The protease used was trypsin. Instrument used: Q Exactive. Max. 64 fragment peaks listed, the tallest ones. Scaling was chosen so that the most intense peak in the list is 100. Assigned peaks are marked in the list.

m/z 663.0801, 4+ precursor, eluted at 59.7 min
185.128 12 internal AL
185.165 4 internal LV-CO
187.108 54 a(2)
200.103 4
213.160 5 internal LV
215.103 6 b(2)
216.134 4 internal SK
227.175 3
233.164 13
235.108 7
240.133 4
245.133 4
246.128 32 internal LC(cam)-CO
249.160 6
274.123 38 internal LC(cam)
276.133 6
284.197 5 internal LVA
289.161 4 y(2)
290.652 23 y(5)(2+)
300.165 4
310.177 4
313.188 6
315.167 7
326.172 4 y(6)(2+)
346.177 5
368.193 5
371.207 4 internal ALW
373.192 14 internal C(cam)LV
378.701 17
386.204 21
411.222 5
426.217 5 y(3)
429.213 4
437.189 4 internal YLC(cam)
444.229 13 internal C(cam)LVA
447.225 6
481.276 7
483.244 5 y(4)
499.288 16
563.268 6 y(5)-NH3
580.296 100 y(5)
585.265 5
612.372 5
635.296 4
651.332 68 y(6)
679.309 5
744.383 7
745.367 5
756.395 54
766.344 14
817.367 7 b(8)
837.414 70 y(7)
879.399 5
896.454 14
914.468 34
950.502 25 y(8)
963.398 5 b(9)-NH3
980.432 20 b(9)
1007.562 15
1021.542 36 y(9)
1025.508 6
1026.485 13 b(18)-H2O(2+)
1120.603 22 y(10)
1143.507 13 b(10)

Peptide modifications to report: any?
Yes. Modification entry: carbamidomethylation on C12.

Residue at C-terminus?
R, that is, arginine.

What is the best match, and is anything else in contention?
DVSKENSGYYLC(cam)LVALWAPGHNR
ID confidence: 99%

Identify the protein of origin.
Prostaglandin F2 receptor negative regulator (Ptgfrn, Q9WV91), residues 362 to 384.

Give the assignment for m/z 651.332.
You are looking at y(6) at m/z 651.332, which corresponds to the last 6 residues (APGHNR), charge 1+.

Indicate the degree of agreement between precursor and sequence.
Computed m/z 663.0774, giving +4.0 ppm error.